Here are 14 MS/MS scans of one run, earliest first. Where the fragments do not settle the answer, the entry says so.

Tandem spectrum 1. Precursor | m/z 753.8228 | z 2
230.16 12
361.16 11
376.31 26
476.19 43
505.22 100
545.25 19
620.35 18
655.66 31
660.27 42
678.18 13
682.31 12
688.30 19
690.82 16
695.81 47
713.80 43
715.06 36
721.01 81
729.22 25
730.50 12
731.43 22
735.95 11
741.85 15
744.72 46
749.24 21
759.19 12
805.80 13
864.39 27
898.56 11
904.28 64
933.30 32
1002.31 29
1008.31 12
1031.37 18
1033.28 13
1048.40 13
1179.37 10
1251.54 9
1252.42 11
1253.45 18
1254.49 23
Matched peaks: 376.31: y1, 505.22: y2, 620.35: y3, 749.24: y4, 864.39: y5, 1031.37: y6, 361.16: b1, 476.19: b2, 1002.31: b6, 731.43: y4-H2O, 933.30: y6-H3PO4, 1048.40: y7-H3PO4, 545.25: b3-H3PO4, 660.27: b4-H3PO4, 904.28: b6-H3PO4, 1033.28: b7-H3PO4, 744.72: parent-H2O++
Top candidate: [TMT6plex]-MDS[Phospho]DEDEK[TMT6plex] (confident)
Explained intensity: 53%

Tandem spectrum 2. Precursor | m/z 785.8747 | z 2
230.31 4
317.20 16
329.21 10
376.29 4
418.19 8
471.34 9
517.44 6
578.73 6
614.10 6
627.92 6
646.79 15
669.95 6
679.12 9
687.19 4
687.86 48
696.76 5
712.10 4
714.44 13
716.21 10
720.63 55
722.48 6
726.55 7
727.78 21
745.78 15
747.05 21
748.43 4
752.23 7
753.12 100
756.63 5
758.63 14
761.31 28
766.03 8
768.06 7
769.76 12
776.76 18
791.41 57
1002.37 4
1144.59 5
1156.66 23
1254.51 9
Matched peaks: 329.21: y3, 1254.51: y12, 627.92: y12++, 317.20: b1, 471.34: b3, 1002.37: y10-H3PO4, 1156.66: y12-H3PO4, 1144.59: b10-H3PO4, 776.76: parent-H2O++
Top candidate: [TMT6plex]-SPGPPSPPS[Phospho]EGPR (tentative); alternatively [TMT6plex]-SPGPPS[Phospho]PPSEGPR (tentative)
These differ only in where the modification sits.

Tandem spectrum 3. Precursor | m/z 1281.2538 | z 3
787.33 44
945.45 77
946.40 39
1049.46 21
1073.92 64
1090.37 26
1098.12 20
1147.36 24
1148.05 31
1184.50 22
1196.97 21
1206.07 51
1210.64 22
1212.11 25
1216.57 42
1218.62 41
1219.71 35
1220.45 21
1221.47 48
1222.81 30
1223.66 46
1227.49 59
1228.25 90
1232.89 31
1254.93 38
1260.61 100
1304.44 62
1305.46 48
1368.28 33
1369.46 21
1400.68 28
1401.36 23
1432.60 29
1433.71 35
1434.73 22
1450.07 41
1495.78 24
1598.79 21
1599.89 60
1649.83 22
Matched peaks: 787.33: y5, 945.45: y7, 1147.36: y9, 1218.62: y10, 1073.92: y19++, 1599.89: y28++, 1090.37: b7, 1304.44: b9, 1432.60: b10, 1098.12: b17++, 1220.45: y22-H3PO4++, 1598.79: b12-H3PO4, 1049.46: b17-H3PO4++, 1196.97: y21-NH3++ or y21-H2O++, 946.40: y7 iso1, 1219.71: y10 iso1, 1305.46: b9 iso1
Top candidate: [TMT6plex]-REESPM[Oxidation]DVDQPS[Phospho]PSAQDTQSIASDGTPQGEK[TMT6plex] (leaning); alternatively [TMT6plex]-REESPM[Oxidation]DVDQPSPS[Phospho]AQDTQSIASDGTPQGEK[TMT6plex] (doubtful); alternatively [TMT6plex]-REES[Phospho]PM[Oxidation]DVDQPSPSAQDTQSIASDGTPQGEK[TMT6plex] (doubtful)
These differ only in where the modification sits.

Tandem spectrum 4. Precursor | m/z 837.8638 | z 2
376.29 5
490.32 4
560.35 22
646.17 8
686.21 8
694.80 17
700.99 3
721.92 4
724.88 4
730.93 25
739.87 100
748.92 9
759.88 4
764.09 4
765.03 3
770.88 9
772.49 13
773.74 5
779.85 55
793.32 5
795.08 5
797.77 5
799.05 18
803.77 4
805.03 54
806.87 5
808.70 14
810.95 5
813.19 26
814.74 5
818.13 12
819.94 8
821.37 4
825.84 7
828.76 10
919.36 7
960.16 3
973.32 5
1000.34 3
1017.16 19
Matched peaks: 376.29: y1, 560.35: y3, 490.32: b2, 686.21: y5-H3PO4, 1000.34: y7-H3PO4, 646.17: b4-H3PO4, 793.32: b5-H3PO4, 828.76: parent-H2O++
Top candidate: [TMT6plex]-MESS[Phospho]FGS[Phospho]PSK[TMT6plex] (tentative); alternatively [TMT6plex]-MES[Phospho]SFGS[Phospho]PSK[TMT6plex] (doubtful)
These differ only in where the modification sits.

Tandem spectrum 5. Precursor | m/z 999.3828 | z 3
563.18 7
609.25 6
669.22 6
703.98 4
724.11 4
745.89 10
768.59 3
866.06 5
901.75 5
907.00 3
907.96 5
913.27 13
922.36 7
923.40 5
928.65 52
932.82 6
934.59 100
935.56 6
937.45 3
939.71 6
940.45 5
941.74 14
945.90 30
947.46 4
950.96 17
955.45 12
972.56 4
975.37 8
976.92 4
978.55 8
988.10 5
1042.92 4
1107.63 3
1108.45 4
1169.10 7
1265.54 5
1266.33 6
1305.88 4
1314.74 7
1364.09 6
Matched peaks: 609.25: y5, 940.45: y8, 1265.54: b9, 922.36: y8-H2O, 703.98: y12-H3PO4++, 976.92: y17-H3PO4++, 975.37: a7
Top candidate: [TMT6plex]-INPDNYGM[Oxidation]DLNS[Phospho]DDS[Phospho]TDDEAHPR (leaning); alternatively [TMT6plex]-INPDNYGM[Oxidation]DLNS[Phospho]DDST[Phospho]DDEAHPR (doubtful); alternatively [TMT6plex]-INPDNYGM[Oxidation]DLNSDDS[Phospho]T[Phospho]DDEAHPR (doubtful)
These differ only in where the modification sits.

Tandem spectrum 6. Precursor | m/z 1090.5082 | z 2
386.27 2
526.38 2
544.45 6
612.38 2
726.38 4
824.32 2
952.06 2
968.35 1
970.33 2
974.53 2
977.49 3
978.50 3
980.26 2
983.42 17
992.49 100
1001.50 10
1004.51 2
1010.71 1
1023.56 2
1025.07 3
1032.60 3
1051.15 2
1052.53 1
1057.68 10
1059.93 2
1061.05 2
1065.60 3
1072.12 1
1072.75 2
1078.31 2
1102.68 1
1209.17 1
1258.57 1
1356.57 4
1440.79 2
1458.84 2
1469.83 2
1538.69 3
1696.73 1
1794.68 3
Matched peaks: 544.45: y3, 824.32: y5, 1794.68: y13, 386.27: b1, 612.38: b3, 1078.31: b7, 1356.57: b9, 526.38: y3-H2O, 726.38: y5-H3PO4, 1004.51: y7-H3PO4, 1696.73: y13-H3PO4, 980.26: b7-H3PO4, 1258.57: b9-H3PO4, 1538.69: b11-H3PO4
Top candidate: [TMT6plex]-RPEPS[Phospho]SDYDLS[Phospho]PAK[TMT6plex] (tentative); alternatively [TMT6plex]-RPEPSS[Phospho]DYDLS[Phospho]PAK[TMT6plex] (doubtful)
These differ only in where the modification sits.

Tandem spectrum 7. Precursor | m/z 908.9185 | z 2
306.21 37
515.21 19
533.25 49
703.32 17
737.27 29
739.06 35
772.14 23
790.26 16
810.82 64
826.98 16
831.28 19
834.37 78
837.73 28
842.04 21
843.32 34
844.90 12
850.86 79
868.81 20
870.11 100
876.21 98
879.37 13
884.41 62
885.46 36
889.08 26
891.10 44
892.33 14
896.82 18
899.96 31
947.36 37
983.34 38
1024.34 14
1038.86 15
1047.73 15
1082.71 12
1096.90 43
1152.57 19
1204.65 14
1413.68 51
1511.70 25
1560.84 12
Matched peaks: 306.21: y2, 737.27: y6, 834.37: y7, 947.36: y8, 1204.65: y11, 870.11: b6, 983.34: b7, 1511.70: b12, 515.21: b3-H3PO4, 772.14: b6-H3PO4, 1413.68: b12-H3PO4, 899.96: parent-H2O++
Top candidate: [TMT6plex]-SES[Phospho]SGILPNTTDMR (leaning); alternatively [TMT6plex]-S[Phospho]ESSGILPNTTDMR (doubtful); alternatively [TMT6plex]-SESS[Phospho]GILPNTTDMR (doubtful)
These differ only in where the modification sits.

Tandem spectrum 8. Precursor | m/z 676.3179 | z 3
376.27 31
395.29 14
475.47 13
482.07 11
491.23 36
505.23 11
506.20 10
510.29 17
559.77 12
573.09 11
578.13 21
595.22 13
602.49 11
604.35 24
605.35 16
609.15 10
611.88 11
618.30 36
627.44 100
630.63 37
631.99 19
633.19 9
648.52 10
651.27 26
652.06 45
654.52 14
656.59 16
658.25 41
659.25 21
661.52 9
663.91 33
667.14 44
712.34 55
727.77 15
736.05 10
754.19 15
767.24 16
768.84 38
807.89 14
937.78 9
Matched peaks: 376.27: y1, 491.23: y2, 604.35: y3, 767.24: y4, 578.13: y8++, 505.23: b3, 559.77: b8++, 595.22: b9++, 630.63: b10++, 712.34: b11++, 768.84: b12++, 648.52: y10-H3PO4++
Top candidate: [TMT6plex]-TSSEAS[Phospho]MDAAYLDK[TMT6plex] (tentative); alternatively [TMT6plex]-TSS[Phospho]EASMDAAYLDK[TMT6plex] (doubtful); alternatively [TMT6plex]-TS[Phospho]SEASMDAAYLDK[TMT6plex] (doubtful); alternatively [TMT6plex]-T[Phospho]SSEASMDAAYLDK[TMT6plex] (doubtful)
These differ only in where the modification sits.

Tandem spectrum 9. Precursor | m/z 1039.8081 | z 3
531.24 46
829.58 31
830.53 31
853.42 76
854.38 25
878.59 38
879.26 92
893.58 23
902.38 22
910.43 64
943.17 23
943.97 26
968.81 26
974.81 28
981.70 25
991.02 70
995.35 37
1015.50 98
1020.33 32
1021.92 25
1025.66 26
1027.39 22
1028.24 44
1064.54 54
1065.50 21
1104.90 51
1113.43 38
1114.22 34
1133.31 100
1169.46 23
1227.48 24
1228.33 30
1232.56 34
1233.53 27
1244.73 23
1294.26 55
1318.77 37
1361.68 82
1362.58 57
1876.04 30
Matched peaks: 531.24: y4, 1227.48: y10, 879.26: y15++, 943.17: y16++, 1027.39: y18++, 1104.90: y20++, 1133.31: y21++, 853.42: b7, 910.43: b8, 1064.54: b10, 1232.56: b12, 1361.68: b13, 1244.73: b23++, 1294.26: b24++, 854.38: b7 iso1, 1065.50: b10 iso1, 1233.53: b12 iso1, 1362.58: b13 iso1
Top candidate: [TMT6plex]-LTGPPSAGPGPAEPDSDDDSS[Phospho]DLVIENR (tentative); alternatively [TMT6plex]-LTGPPSAGPGPAEPDSDDDS[Phospho]SDLVIENR (doubtful); alternatively [TMT6plex]-LTGPPSAGPGPAEPDS[Phospho]DDDSSDLVIENR (doubtful)
These differ only in where the modification sits.

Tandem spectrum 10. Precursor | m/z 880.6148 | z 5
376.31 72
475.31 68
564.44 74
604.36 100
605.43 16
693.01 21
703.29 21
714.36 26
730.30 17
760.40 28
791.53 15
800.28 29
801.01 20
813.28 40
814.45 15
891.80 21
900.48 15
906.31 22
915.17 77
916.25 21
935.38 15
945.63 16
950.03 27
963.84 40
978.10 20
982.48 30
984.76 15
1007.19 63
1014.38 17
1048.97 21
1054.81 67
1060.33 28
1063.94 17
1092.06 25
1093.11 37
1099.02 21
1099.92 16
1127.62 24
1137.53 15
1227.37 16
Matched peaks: 376.31: y1, 475.31: y2, 604.36: y3, 703.29: y4, 760.40: y5, 1137.53: y17++, 714.36: b5, 900.48: b7, 1127.62: b9, 564.44: b9++, 693.01: b11++, 915.17: b15++, 1063.94: b18++, 1054.81: b18-H2O++, 1014.38: b8 or b17++, 605.43: y3 iso1
Top candidate: [TMT6plex]-VQGEAVSNIQENTQTPTVQEES[Phospho]EEEEVDETGVEVK[TMT6plex] (doubtful); alternatively [TMT6plex]-VQGEAVSNIQENTQTPTVQEESEEEEVDET[Phospho]GVEVK[TMT6plex] (doubtful); alternatively [TMT6plex]-VQGEAVSNIQENTQT[Phospho]PTVQEESEEEEVDETGVEVK[TMT6plex] (doubtful); alternatively [TMT6plex]-VQGEAVSNIQENTQTPT[Phospho]VQEESEEEEVDETGVEVK[TMT6plex] (doubtful)
These differ only in where the modification sits.

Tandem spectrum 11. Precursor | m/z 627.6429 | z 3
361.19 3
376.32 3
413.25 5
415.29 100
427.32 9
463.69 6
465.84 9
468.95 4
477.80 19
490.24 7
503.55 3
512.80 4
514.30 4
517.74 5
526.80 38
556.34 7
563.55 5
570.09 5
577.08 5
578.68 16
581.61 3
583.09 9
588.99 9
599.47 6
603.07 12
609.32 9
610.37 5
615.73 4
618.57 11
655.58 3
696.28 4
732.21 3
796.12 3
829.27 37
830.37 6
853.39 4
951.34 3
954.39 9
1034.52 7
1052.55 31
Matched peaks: 361.19: y3, 490.24: y4, 732.21: y6, 829.27: y7, 415.29: y7++, 465.84: y8++, 556.34: b3, 951.34: b6, 1052.55: b7, 526.80: b7++, 696.28: b10++, 853.39: b6-H3PO4, 427.32: b6-H3PO4++, 1034.52: b7-H2O, 477.80: b7-H3PO4++, 517.74: b7-H2O++, 830.37: y7 iso1
Top candidate: [TMT6plex]-VLNDS[Phospho]LTPEIEADR (confident)
Explained intensity: 68%

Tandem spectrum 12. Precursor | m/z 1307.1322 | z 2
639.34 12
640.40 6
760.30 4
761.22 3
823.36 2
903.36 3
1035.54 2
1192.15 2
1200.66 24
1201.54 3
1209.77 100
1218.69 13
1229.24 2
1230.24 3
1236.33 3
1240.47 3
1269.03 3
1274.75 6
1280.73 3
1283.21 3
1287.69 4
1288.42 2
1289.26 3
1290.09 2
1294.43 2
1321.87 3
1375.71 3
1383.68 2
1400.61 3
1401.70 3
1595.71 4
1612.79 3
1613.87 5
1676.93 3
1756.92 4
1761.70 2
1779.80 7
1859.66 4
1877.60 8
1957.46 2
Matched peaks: 760.30: y7, 1287.69: y12, 1400.61: y13, 1612.79: y15, 1779.80: y16, 1383.68: y13-NH3, 1595.71: y15-NH3, 1761.70: y16-H2O, 639.34: b4-H3PO4, 903.36: b6-H3PO4, 1035.54: b17-H3PO4++, 640.40: b4-H3PO4 iso1, 1401.70: y13 iso1
Top candidate: [TMT6plex]-GRLT[Phospho]PS[Phospho]PDIIVLSDNEASSPR (fairly confident)
Explained intensity: 21%

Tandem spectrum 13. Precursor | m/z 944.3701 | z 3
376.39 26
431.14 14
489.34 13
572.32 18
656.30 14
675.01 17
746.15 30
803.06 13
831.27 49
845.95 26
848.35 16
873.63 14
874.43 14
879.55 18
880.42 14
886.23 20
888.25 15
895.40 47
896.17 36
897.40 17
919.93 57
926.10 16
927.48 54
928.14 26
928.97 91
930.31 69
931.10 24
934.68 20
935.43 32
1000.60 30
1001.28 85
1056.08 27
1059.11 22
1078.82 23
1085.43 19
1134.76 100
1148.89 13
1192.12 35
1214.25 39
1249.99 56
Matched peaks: 431.14: y4, 746.15: y7, 874.43: y8, 845.95: y16++, 927.48: y17++, 1001.28: y18++, 1134.76: y21++, 1192.12: y22++, 831.27: b8, 886.23: b16++, 1078.82: b20++, 1085.43: y21-H3PO4++, 930.31: b18-H3PO4++
Top candidate: [Acetyl]-SGFDDPGIFYSDS[Phospho]FGGDAQADEGQAR (tentative); alternatively [Acetyl]-SGFDDPGIFYS[Phospho]DSFGGDAQADEGQAR (doubtful)
These differ only in where the modification sits.

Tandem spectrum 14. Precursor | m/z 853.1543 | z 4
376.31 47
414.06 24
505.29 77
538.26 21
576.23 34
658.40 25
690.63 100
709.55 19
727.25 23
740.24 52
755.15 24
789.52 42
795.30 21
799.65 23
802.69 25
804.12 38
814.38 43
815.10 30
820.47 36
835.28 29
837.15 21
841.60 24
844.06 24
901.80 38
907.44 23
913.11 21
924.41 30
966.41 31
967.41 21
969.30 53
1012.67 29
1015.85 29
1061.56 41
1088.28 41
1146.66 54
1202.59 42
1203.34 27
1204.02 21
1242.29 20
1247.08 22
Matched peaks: 376.31: y1, 505.29: y2, 576.23: y3, 690.63: y4, 789.52: y5, 709.55: y11++, 901.80: y14++, 966.41: y15++, 658.40: b4, 924.41: b6, 1202.59: b8, 1061.56: b15++, 1146.66: b17++, 1203.34: b18++, 1012.67: b15-H3PO4++
Top candidate: [TMT6plex]-DVDVS[Phospho]VYDFEEEQQEGLLSEVNAEK[TMT6plex] (fairly confident); alternatively [TMT6plex]-DVDVSVY[Phospho]DFEEEQQEGLLSEVNAEK[TMT6plex] (doubtful)
These differ only in where the modification sits.
Explained intensity: 47%

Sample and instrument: In terms of species, the sample is from Homo sapiens. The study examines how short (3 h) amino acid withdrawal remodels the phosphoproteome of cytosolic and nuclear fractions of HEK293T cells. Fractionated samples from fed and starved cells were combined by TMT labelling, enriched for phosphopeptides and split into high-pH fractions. Proteolysis was carried out with trypsin. The fragmentation method was CID, and the measurements were made on Orbitrap Fusion Lumos. Fragment tolerance: 0.5 m/z.